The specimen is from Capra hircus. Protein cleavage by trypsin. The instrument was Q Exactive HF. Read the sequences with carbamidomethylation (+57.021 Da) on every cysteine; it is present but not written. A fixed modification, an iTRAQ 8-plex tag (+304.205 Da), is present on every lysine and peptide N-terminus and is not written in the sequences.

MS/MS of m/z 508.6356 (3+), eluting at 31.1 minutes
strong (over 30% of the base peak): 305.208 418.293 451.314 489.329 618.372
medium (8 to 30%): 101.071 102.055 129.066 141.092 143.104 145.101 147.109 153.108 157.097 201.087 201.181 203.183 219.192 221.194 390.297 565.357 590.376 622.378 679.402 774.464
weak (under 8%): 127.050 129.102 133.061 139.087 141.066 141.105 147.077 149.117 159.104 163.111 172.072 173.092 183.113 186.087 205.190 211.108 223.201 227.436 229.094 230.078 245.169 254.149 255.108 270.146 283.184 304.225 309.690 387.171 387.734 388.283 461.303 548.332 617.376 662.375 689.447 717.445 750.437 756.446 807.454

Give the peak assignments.
- b3, 618.372
- b1, 418.293
- b2, 489.329
- tag ion, 305.208
- y1, 451.314
- b5, 774.464
- y4, 679.402
- imm. E, 102.055
- int. GA, 129.066
- a3, 590.376
- int. VG, 157.097
- y3, 622.378
- y2, 565.357
- a1, 390.297
- int. AE, 201.087
- int. GA-CO, 101.071
- b4, 717.445
- y6, 807.454
- int. AE-CO, 173.092
- int. GN, 172.072
- int. GAG, 186.087
- int. VG-CO, 129.102
- y4-NH3, 662.375
- y5, 750.437
- a4, 689.447
- y2++, 283.184
- b5-H2O, 756.446
- y2-NH3, 548.332

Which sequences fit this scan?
{"IAEVGAGGNK": "confident, 99%"}

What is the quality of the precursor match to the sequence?
The m/z should be 508.6382 in theory, so the error is -5.2 ppm.